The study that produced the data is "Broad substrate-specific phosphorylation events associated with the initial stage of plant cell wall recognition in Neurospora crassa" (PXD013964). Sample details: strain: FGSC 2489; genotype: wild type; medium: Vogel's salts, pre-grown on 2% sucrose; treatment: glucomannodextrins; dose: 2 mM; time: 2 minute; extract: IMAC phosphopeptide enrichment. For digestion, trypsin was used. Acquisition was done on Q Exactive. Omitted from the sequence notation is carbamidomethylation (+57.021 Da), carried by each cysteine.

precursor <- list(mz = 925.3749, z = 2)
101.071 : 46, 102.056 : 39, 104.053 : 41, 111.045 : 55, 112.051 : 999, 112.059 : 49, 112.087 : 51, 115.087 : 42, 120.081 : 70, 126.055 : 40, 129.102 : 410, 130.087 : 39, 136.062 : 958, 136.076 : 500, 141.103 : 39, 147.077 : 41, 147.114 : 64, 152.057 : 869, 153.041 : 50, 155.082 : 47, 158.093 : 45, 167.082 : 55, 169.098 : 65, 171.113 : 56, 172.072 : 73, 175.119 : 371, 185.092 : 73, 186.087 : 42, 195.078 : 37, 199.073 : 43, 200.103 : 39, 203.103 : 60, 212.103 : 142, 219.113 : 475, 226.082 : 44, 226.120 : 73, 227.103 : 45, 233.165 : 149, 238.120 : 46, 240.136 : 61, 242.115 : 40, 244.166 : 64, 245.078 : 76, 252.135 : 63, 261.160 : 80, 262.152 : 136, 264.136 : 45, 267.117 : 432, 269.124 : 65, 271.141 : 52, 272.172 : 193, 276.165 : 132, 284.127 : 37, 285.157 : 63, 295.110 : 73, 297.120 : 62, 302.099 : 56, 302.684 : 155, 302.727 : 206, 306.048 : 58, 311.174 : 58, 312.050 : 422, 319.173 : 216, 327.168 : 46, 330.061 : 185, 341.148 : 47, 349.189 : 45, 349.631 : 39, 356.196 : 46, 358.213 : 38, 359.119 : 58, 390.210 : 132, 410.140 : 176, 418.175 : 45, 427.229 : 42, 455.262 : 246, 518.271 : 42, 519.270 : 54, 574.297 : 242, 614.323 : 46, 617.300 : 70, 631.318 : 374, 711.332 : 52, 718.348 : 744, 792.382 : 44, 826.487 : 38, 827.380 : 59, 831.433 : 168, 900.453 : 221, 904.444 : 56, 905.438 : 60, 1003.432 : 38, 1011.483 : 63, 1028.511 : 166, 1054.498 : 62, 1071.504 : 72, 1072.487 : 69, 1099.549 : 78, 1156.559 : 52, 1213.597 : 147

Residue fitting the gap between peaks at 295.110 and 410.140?
The gap comes to 115.030. The residue that fits is aspartate (D), residue mass 115.027.

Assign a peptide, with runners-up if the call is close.
YMDEGGAQS[Phospho]ISGPSAGSR, probability 99%

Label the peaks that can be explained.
{"101.071": "imm. Q", "102.056": "imm. E", "104.053": "imm. M", "112.087": "imm. R-NH3", "136.076": "imm. Y", "158.093": "y1-NH3", "175.119": "y1", "186.087": "internal GGA", "242.115": "internal SGP", "262.152": "y2", "267.117": "a2", "295.110": "b2", "302.099": "internal DEG", "319.173": "y3", "359.119": "internal DEGG", "390.210": "y4", "410.140": "b3", "574.297": "y6", "631.318": "y7", "718.348": "y8", "831.433": "y9", "900.453": "y10-H3PO4", "1028.511": "y11-H3PO4", "1099.549": "y12-H3PO4", "1213.597": "y14-H3PO4"}

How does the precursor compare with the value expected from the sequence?
Since the calculated m/z is 925.3748, the error works out to +0.2 ppm.

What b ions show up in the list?
b2 and b3.